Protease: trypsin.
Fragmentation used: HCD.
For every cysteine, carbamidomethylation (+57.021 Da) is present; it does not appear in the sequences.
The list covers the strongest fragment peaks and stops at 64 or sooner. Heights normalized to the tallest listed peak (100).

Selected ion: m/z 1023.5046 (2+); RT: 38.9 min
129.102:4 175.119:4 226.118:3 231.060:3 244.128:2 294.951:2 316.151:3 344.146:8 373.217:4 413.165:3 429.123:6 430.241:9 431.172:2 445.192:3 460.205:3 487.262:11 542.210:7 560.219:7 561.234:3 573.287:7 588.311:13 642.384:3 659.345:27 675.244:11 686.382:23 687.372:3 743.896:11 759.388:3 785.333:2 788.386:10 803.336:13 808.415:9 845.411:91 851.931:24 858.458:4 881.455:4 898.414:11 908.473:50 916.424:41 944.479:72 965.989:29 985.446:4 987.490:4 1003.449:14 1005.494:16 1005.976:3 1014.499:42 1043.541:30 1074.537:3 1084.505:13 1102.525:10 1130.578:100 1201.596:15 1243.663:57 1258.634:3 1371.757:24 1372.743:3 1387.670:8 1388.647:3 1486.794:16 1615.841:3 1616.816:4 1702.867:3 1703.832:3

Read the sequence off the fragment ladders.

Precursor: m/z 1023.5046; charge: 2+; neutral mass: 2044.995 Da.

Series: y; read from: C-terminus; start: water plus a proton (19.018):
y1 175.119: +156.101 = R
y3 373.217: +198.098 = possibly P + T
y4 430.241: +57.024 = G
y5 487.262: +57.021 = G
y6 588.311: +101.049 = T
y7 659.345: +71.034 = A
y8 788.386: +129.041 = E
y9 845.411: +57.025 = G
y10 944.479: +99.068 = V
y11 1043.541: +99.062 = V
y12 1130.578: +87.037 = S
y13 1243.663: +113.085 = L/I
y14 1371.757: +128.094 = K
y15 1486.794: +115.037 = D
y16 1615.841: +129.047 = E
y17 1702.867: +87.026 = S
From the final y ion to the full peptide (MH+): 343.13 = a gap, not read here

The b series is read from the N-terminus and starts from a proton (1.007):
b2 231.060: +230.053 = possibly D + D
b3 344.146: +113.086 = L/I
b4 431.172: +87.026 = S
b5 560.219: +129.047 = E
b6 675.244: +115.025 = D
b7 803.336: +128.092 = K
b8 916.424: +113.088 = L/I
b9 1003.449: +87.025 = S
b10 1102.525: +99.076 = V
b11 1201.596: +99.071 = V
b ion 1387.670: +186.074 = possibly W, or A + D, or E + G

From these steps alone: (230.053 Da)LSEDKLSVVGEATGG(198.098 Da)R. I and L are not distinguished.

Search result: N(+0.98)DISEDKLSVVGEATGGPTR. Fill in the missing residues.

Gap 230.053 -> N(+0.98)D (230.054)
Gap 198.098 -> PT (198.100)
The peptide's calculated mass is 2044.991 Da.

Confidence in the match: confident, 99%
What each peak is:
y12+	1130.578
y9+	845.411
y10+	944.479
y13+	1243.663
y18++	908.473
parent-H2O++	1014.499
b8+	916.424
y11+	1043.541
y19++	965.989
y7+	659.345
y17++	851.931
y14+	1371.757
y14++	686.382
y15+	1486.794
b11+	1201.596
b9+	1003.449
y6+	588.311
b10-H2O+	1084.505
b7+	803.336
b8-H2O+	898.414
y5+	487.262
b6+	675.244
y15++	743.896
y8+	788.386
b10+	1102.525
y16++	808.415
y4+	430.241
b3+	344.146
b13+	1387.670
b5-H2O+	542.210
b5+	560.219
y1+	175.119
y3+	373.217
b9-H2O+	985.446
b4-H2O+	413.165
b2+	231.060
y16+	1615.841
a10+	1074.537
int DISE	445.192
int SEDK	460.205
y17+	1702.867
a3+	316.151
b7-H2O+	785.333
b4+	431.172
int DK	244.128